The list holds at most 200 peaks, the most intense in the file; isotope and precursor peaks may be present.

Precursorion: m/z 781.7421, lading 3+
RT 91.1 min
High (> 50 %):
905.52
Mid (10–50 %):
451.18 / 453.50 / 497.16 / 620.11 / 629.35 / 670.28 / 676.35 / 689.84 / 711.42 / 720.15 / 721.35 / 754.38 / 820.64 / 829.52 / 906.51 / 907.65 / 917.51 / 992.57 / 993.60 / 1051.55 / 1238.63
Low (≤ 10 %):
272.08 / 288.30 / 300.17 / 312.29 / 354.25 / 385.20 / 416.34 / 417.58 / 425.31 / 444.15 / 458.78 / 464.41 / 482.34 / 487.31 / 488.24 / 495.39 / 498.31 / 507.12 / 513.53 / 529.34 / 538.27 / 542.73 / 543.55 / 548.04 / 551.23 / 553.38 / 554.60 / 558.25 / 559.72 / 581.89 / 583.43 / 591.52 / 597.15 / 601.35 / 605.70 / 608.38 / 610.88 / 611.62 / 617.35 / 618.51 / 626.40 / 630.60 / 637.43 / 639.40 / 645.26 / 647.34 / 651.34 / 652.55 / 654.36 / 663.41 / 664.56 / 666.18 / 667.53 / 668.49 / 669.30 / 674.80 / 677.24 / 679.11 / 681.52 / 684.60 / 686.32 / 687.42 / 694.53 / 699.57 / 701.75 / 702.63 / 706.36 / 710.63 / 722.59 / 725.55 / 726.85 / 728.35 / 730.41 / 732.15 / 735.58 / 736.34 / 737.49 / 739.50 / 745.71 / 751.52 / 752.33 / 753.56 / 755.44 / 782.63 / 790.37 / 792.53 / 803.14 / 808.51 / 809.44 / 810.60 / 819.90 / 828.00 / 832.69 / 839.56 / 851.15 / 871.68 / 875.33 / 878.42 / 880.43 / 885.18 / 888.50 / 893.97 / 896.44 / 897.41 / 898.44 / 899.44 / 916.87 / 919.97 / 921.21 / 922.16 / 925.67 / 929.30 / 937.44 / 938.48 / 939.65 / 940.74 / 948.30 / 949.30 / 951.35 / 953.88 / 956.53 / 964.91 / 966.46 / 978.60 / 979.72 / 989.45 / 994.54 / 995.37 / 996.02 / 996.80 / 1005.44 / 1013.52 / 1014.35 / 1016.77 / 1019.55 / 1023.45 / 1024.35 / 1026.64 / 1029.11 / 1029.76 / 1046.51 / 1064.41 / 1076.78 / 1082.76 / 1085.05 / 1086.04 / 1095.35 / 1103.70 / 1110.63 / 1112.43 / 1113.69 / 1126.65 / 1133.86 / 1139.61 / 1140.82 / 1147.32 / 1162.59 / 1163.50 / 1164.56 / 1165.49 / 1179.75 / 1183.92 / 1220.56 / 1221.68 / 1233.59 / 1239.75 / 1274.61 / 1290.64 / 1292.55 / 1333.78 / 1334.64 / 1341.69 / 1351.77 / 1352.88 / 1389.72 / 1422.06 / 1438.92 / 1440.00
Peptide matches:
* IWNGNTPIVDAGLSPSYAAQLR (99%)
Molecular formula: C105H163N29O32
Calculated monoisotopic mass: 2342.2019 Da
Matched intensity: 39%
Backbone bonds with an ion: 12 of 21
Order not shown by the fragments: I1-W2, N3-T6, P7-I8, V9-A11, Q20-R22
Peak identities: 300.17: b(2)+, 416.34: y(3)+, 453.50: y(8)++, 487.31: y(4)+, 558.25: y(5)+, 608.38: y(12)-H2O++, 620.11: b(12)++, 669.30: b(6)-NH3+, 676.35: b(13)++, 686.32: b(6)+, 687.42: b(6)+ isotope, 720.15: b(14)++, 721.35: y(6)+, 808.51: y(7)+, 809.44: y(7)+ isotope, 820.64: y(16)-H2O++, 829.52: y(16)++, 896.44: b(8)+, 905.52: y(8)+, 906.51: y(8)+ isotope, 992.57: y(9)+, 993.60: y(9)+ isotope, 1162.59: y(11)+, 1163.50: y(11)+ isotope, 1238.63: b(12)+, 1239.75: b(12)+ isotope, 1351.77: b(13)+

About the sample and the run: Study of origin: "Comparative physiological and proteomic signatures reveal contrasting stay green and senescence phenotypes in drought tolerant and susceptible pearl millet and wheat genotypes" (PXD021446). Organisms in this study: Triticum aestivum and [Pennisetum] glaucum subsp. monodii. Conditions of this sample: extract: total protein, SDS-PAGE pre-fractionated, in-gel tryptic digest. Proteolytic enzyme: trypsin. Acquisition details: instrument LTQ Orbitrap Elite, fragmentation CID. Fragments were measured at unit resolution, so match them within 0.5 m/z.